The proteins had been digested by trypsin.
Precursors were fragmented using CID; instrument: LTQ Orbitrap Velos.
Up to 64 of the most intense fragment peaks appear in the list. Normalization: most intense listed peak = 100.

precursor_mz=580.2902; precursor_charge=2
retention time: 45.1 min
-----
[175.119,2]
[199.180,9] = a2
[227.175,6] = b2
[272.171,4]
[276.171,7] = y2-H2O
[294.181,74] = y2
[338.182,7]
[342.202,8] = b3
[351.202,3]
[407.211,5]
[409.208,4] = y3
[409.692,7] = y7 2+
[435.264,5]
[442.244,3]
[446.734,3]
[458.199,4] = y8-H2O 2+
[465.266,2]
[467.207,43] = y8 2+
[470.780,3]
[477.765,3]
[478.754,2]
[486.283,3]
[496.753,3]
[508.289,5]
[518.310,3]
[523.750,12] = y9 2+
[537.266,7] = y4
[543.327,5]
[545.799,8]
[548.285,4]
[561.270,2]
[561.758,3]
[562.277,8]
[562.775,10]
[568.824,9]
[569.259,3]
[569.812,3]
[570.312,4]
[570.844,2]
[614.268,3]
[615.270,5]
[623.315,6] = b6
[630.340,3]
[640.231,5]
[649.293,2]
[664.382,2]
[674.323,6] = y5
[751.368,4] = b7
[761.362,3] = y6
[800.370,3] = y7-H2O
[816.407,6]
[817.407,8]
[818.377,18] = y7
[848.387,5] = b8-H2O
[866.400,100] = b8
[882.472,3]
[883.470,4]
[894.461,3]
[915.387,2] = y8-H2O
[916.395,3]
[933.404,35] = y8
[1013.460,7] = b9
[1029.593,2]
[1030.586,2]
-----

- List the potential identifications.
  LLDGSHQDFK, probability 0.99

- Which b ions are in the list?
  b2, b3, b6, b7, b8 and b9.

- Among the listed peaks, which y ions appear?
  y2, y3, y4, y5, y6, y7, y8 and y9.